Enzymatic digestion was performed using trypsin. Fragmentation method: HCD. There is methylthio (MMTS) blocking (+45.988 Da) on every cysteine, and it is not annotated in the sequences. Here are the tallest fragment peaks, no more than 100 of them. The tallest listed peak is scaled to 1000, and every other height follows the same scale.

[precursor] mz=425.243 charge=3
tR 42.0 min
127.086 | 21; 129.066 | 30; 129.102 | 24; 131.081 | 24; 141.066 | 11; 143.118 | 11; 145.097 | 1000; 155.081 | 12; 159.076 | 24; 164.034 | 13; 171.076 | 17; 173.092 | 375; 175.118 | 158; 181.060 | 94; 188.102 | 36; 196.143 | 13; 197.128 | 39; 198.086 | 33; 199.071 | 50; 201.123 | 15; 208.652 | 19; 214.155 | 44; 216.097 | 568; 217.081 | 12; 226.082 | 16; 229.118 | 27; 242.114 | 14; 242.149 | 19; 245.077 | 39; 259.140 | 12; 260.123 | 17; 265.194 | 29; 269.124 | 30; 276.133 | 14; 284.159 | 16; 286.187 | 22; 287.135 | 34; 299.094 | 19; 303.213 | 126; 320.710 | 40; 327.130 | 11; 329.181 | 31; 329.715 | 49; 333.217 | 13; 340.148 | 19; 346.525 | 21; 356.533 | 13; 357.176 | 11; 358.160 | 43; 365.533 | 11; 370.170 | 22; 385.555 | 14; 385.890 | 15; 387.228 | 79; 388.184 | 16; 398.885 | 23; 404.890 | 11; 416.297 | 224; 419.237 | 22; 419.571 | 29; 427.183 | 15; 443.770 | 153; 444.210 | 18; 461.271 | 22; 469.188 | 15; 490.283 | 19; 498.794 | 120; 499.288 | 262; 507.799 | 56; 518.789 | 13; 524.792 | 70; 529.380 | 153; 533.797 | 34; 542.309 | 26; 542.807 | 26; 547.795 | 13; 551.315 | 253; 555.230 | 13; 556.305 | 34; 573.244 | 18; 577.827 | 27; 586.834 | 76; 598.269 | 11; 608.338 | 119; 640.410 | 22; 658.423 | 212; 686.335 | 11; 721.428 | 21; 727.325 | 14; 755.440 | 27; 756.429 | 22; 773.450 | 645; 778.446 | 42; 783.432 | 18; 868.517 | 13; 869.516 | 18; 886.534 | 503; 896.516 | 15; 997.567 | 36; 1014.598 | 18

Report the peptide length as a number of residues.
Residues: 11.

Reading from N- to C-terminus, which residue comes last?
Arginine, R.

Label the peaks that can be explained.
175.12  y1 +R
303.21  y2 +K
416.30  y3 +I
208.65  y3^2+
529.38  y4 +I
265.19  y4^2+
658.42  y5 +E
329.72  y5^2+
773.45  y6 +D
387.23  y6^2+
886.53  y7 +I
443.77  y7^2+
1014.60  y8 +Q
507.80  y8^2+
551.32  y9^2+ +S
586.83  y10^2+ +A
173.09  b2 +TA
260.12  b3 +S
388.18  b4 +Q
286.19  y2-NH3
640.41  y5-H2O
320.71  y5-H2O^2+
755.44  y6-H2O
756.43  y6-NH3
868.52  y7-H2O
997.57  y8-NH3
498.79  y8-H2O^2+
499.29  y8-NH3^2+
542.31  y9-H2O^2+
542.81  y9-NH3^2+
577.83  y10-H2O^2+
155.08  b2-H2O
242.11  b3-H2O
370.17  b4-H2O
727.33  b7-H2O
145.10  a2
419.24  p-H2O^3+
131.08  internal AS-CO
141.07  internal AS-H2O
159.08  internal AS
188.10  internal SQ-CO
198.09  internal SQ-H2O
201.12  internal ID-CO
214.16  internal QI-CO
216.10  internal SQ
217.08  internal DE-CO
229.12  internal ID
242.15  internal QI
245.08  internal DE
269.12  internal ASQ-H2O
287.14  internal ASQ
329.18  internal SQI
340.15  internal IDE-H2O
357.18  internal QID
358.16  internal IDE
444.21  internal SQID
419.57  p-H2O^3+ isotope

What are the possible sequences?
TASQIDEIIKR
Posterior probability: 0.99

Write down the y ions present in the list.
y1, y2, y3, y4, y5, y6, y7, y8, y9 and y10.

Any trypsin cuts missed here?
1: after K10.

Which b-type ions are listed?
b2, b3 and b4.